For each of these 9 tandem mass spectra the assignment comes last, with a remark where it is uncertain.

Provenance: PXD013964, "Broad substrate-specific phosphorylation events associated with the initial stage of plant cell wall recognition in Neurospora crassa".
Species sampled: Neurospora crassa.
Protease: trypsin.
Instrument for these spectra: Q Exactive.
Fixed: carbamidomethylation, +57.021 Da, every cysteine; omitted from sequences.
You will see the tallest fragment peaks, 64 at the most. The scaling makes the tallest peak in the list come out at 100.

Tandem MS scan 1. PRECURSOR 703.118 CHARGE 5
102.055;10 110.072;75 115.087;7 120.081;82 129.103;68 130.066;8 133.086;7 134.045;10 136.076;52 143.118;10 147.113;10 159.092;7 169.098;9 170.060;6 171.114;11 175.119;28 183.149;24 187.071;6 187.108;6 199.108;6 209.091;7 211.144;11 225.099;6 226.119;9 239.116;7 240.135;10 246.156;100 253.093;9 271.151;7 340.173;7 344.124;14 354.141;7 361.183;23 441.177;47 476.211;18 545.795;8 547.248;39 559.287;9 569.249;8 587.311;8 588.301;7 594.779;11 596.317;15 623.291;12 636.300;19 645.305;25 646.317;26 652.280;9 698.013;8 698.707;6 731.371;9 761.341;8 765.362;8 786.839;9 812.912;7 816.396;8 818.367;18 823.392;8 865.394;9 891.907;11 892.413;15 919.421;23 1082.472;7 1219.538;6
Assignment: RNS(+79.97)TLLATHNTPPMDPLTHDHYTGDVADDAR (likely); alternatively RNST(+79.97)LLATHNTPPMDPLTHDHYTGDVADDAR (unlikely)
Species: Neurospora crassa
Ion assignments, taking the likeliest candidate: 175.12 [y1], 246.16 [y2], 361.18 [y3], 476.21 [y4], 547.25 [y5], 646.32 [y6], 761.34 [y7], 818.37 [y8], 919.42 [y9], 1082.47 [y10], 1219.54 [y11], 786.84 [y14^2+], 891.91 [y16^2+], 271.15 [b2], 652.28 [b5], 765.36 [b6], 594.78 [b10^2+], 645.31 [b11^2+], 865.39 [b15^2+], 340.17 [b3-H3PO4], 545.80 [b10-H3PO4^2+], 596.32 [b11-H3PO4^2+], 636.30 [b11-H2O^2+], 816.40 [b15-H3PO4^2+], 143.12 [int. VA-CO], 171.11 [int. VA], 183.15 [int. PL-CO], 187.07 [int. AD], 199.11 [int. TP], 211.14 [int. PL], 225.10 [int. HD-CO], 239.12 [int. TH], 253.09 [int. HD], 354.14 [int. THD], 110.07 [imm(H)], 136.08 [imm(Y)], 892.41 [y16^2+ isotope]

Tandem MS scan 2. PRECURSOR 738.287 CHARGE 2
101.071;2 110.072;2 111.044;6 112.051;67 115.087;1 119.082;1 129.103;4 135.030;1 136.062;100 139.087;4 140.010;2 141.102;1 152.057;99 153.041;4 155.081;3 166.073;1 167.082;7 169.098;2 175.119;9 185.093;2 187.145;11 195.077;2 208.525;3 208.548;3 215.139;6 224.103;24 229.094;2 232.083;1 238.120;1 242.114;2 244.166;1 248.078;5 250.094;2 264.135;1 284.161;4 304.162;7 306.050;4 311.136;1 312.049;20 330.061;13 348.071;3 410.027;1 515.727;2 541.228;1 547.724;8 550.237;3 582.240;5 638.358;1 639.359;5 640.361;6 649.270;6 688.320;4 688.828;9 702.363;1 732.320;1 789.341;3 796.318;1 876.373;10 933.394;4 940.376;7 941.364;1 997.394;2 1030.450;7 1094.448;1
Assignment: TLS(+79.97)PGSGM(+15.99)SEEER (probable)
Modified residues: phosphorylation on S3 and oxidation on M8
Molecular formula: C54H91N16O28PS
Species: Neurospora crassa
Ion assignments: 175.12 [y1], 304.16 [y2], 649.27 [y5], 796.32 [y6], 940.38 [y8], 997.39 [y9], 1094.45 [y10], 547.72 [y10^2+], 215.14 [b2], 732.32 [y6-CH4SO], 789.34 [y7-CH4SO], 876.37 [y8-CH4SO], 933.39 [y9-CH4SO], 1030.45 [y10-CH4SO], 515.73 [y10-CH4SO^2+], 582.24 [y11-H3PO4^2+], 284.16 [b3-H3PO4], 187.15 [a2]

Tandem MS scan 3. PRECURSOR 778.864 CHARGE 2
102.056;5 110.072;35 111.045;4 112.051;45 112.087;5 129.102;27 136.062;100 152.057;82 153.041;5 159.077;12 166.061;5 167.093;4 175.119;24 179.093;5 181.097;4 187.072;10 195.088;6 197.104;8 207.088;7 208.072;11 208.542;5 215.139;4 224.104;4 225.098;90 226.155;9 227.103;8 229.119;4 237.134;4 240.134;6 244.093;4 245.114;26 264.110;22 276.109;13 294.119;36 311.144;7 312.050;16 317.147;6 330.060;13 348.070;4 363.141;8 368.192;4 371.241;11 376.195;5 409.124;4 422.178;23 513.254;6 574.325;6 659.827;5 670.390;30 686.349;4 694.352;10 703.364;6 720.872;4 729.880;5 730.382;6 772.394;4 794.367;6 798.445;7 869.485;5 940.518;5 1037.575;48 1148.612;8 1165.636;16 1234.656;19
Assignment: SHS(+79.97)QPAAQPTTPVR (confident)
Modified residues: phosphorylation on S3
Molecular formula: C62H102N21O24P
Species: Neurospora crassa
Ion assignments: 175.12 [y1], 371.24 [y3], 670.39 [y6], 798.45 [y7], 869.49 [y8], 940.52 [y9], 1037.58 [y10], 1165.64 [y11], 225.10 [b2], 1148.61 [y11-NH3], 1234.66 [y12-H3PO4], 207.09 [b2-H2O], 294.12 [b3-H3PO4], 422.18 [b4-H3PO4], 197.10 [a2], 729.88 [precursor-H3PO4^2+], 240.13 [int. PAA], 368.19 [int. QPAA], 110.07 [imm(H)], 112.09 [imm(R-NH3)], 730.38 [precursor-H3PO4^2+ isotope]

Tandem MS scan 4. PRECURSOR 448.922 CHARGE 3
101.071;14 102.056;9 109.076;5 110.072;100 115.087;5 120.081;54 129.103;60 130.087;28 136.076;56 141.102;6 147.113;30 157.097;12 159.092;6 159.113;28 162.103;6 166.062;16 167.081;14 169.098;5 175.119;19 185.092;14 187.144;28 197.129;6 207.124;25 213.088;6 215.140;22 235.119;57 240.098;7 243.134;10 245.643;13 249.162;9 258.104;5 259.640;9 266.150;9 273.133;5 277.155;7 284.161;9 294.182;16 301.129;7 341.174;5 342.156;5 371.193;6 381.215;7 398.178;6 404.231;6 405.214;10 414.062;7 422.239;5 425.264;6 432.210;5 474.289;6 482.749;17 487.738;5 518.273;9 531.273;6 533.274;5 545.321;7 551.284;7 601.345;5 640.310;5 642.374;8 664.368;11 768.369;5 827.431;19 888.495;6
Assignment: LETLSSLGHFLK (probable)
Modified residues: none
Molecular formula: C62H101N15O18
Species: Neurospora crassa
Ion assignments: 147.11 [y1], 601.35 [y5], 888.50 [y8], 243.13 [b2], 129.10 [y1-H2O], 130.09 [y1-NH3], 215.14 [a2], 342.16 [int. GHF], 102.06 [imm(E)], 110.07 [imm(H)], 120.08 [imm(F)]

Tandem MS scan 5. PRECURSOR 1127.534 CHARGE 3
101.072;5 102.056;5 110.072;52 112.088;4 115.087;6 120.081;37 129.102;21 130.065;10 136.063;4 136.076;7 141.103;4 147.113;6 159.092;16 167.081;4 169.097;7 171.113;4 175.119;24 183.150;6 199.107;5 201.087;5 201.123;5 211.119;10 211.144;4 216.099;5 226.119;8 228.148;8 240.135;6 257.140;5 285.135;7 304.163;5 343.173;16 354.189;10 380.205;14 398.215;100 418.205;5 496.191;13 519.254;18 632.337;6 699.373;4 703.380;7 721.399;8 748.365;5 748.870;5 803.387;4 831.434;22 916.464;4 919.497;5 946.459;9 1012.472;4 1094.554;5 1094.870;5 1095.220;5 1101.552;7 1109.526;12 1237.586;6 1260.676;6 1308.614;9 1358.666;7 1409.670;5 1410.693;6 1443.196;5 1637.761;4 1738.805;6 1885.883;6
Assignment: ARTS(+79.97)PPLLANWAHFTNNTAQYDQAITNER (probable); alternatively ART(+79.97)SPPLLANWAHFTNNTAQYDQAITNER (unlikely)
Modified residues: phosphorylation on S4
Molecular formula: C144H219N44O49P
Species: Neurospora crassa
Ion assignments, taking the likeliest candidate: 175.12 [y1], 304.16 [y2], 418.21 [y3], 519.25 [y4], 632.34 [y5], 703.38 [y6], 831.43 [y7], 946.46 [y8], 1109.53 [y9], 1237.59 [y10], 1308.61 [y11], 1409.67 [y12], 1637.76 [y14], 1738.81 [y15], 1885.88 [y16], 1443.20 [y25^2+], 228.15 [b2], 496.19 [b4], 803.39 [b7], 916.46 [b8], 1101.55 [b10], 1358.67 [b12], 748.37 [b13^2+], 211.12 [b2-NH3], 398.22 [b4-H3PO4], 1260.68 [b12-H3PO4], 699.37 [b13-H3PO4^2+], 1094.87 [precursor-H3PO4^3+], 183.15 [int. PL-CO], 211.14 [int. PL], 216.10 [int. TN], 257.14 [int. HF-CO], 285.14 [int. HF], 101.07 [imm(Q)], 102.06 [imm(E)], 110.07 [imm(H)], 112.09 [imm(R-NH3)], 120.08 [imm(F)], 136.08 [imm(Y)], 159.09 [imm(W)], 748.87 [b13^2+ isotope]

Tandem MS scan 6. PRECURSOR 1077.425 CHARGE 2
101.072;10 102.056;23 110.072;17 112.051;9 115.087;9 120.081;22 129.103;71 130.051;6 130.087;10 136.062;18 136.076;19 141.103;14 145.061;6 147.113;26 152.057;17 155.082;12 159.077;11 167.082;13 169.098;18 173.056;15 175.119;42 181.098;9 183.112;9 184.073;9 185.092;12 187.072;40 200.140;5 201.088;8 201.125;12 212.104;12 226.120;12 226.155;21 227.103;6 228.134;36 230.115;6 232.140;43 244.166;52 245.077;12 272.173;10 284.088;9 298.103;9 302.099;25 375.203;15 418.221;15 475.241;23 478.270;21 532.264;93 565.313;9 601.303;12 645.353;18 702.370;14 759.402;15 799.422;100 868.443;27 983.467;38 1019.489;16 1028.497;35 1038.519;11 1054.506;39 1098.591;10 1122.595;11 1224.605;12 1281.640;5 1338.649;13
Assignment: DGEGEDDGGGLADS(+79.97)PGLGGWGR (confident)
Modified residues: phosphorylation on S14
Molecular formula: C84H125N26O39P
Species: Neurospora crassa
Ion assignments: 175.12 [y1], 232.14 [y2], 418.22 [y3], 475.24 [y4], 532.26 [y5], 645.35 [y6], 702.37 [y7], 799.42 [y8], 173.06 [b2], 302.10 [b3], 868.44 [y9-H3PO4], 983.47 [y10-H3PO4], 1054.51 [y11-H3PO4], 1224.61 [y13-H3PO4], 1281.64 [y14-H3PO4], 1338.65 [y15-H3PO4], 284.09 [b3-H2O], 145.06 [a2], 155.08 [int. PG], 159.08 [int. GE-CO], 187.07 [int. GE], 228.13 [int. GGL], 245.08 [int. ED], 102.06 [imm(E)]

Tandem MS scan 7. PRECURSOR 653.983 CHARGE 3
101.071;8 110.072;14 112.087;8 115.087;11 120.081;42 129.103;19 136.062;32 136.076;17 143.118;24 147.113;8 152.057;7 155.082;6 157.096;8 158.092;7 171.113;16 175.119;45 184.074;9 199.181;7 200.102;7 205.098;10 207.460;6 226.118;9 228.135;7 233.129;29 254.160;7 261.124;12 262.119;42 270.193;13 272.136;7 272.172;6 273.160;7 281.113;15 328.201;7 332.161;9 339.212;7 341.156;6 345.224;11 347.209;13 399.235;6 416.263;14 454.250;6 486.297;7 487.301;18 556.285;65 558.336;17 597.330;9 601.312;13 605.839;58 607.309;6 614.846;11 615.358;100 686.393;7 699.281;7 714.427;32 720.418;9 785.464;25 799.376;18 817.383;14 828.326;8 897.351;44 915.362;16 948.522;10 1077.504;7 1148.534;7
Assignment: RLS(+79.97)FDESPYAVGAAAGIR (confident)
Modified residues: phosphorylation on S3
Molecular formula: C83H131N24O29P
Species: Neurospora crassa
Ion assignments: 175.12 [y1], 345.22 [y3], 416.26 [y4], 487.30 [y5], 558.34 [y6], 615.36 [y7], 714.43 [y8], 785.46 [y9], 948.52 [y10], 270.19 [b2], 699.28 [b5], 828.33 [b6], 915.36 [b7], 158.09 [y1-NH3], 328.20 [y3-NH3], 399.24 [y4-NH3], 339.21 [b3-H3PO4], 601.31 [b5-H3PO4], 817.38 [b7-H3PO4], 897.35 [b7-H2O], 1077.50 [b9-H3PO4], 1148.53 [b10-H3PO4], 129.10 [int. VG-CO], 143.12 [int. AV-CO], 157.10 [int. VG], 171.11 [int. AV], 200.10 [int. GAA], 228.14 [int. AVG], 233.13 [int. PY-CO], 261.12 [int. PY], 332.16 [int. PYA], 112.09 [imm(R-NH3)], 120.08 [imm(F)], 136.08 [imm(Y)]

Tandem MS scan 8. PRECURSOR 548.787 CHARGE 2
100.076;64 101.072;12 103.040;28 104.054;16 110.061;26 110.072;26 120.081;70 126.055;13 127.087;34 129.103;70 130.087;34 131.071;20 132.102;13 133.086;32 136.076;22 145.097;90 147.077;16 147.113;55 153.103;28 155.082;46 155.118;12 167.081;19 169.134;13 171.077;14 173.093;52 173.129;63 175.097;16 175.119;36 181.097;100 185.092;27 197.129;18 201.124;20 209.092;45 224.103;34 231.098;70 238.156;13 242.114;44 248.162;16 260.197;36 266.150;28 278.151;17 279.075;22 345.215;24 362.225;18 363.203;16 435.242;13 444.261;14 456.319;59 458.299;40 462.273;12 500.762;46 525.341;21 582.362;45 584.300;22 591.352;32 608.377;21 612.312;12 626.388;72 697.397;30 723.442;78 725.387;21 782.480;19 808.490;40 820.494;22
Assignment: ATSLTS(+79.97)PVLK (probable)
Modified residues: phosphorylation on S6
Molecular formula: C45H82N11O18P
Species: Neurospora crassa
Ion assignments: 147.11 [y1], 260.20 [y2], 456.32 [y4], 173.09 [b2], 129.10 [y1-H2O], 130.09 [y1-NH3], 525.34 [y5-H3PO4], 626.39 [y6-H3PO4], 155.08 [b2-H2O], 242.11 [b3-H2O], 145.10 [a2]

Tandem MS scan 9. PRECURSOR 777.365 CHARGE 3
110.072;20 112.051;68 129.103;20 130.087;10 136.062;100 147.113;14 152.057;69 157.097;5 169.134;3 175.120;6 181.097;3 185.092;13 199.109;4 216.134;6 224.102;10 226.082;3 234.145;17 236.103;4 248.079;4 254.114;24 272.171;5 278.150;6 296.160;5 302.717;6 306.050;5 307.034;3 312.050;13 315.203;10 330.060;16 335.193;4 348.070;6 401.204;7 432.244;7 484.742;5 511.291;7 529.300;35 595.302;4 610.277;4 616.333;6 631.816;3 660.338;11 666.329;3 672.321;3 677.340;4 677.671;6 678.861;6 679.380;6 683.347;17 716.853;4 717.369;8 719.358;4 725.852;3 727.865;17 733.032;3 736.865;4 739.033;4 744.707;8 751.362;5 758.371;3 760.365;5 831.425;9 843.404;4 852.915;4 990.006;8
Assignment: SPS(+79.97)PVRSPVSSSGGHNTSPPTSK (probable)
Modified residues: phosphorylation on S3
Molecular formula: C93H153N30O38P
Species: Neurospora crassa
Ion assignments: 147.11 [y1], 234.15 [y2], 335.19 [y3], 432.24 [y4], 529.30 [y5], 616.33 [y6], 717.37 [y7], 831.43 [y8], 484.74 [y9^2+], 672.32 [y14^2+], 990.01 [y20^2+], 660.34 [y20^3+], 185.09 [b2], 129.10 [y1-H2O], 130.09 [y1-NH3], 216.13 [y2-H2O], 511.29 [y5-H2O], 254.11 [b3-H3PO4], 758.37 [b16-H3PO4^2+], 157.10 [a2], 744.71 [precursor-H3PO4^3+], 278.15 [int. PPT-H2O], 296.16 [int. PPT], 110.07 [imm(H)]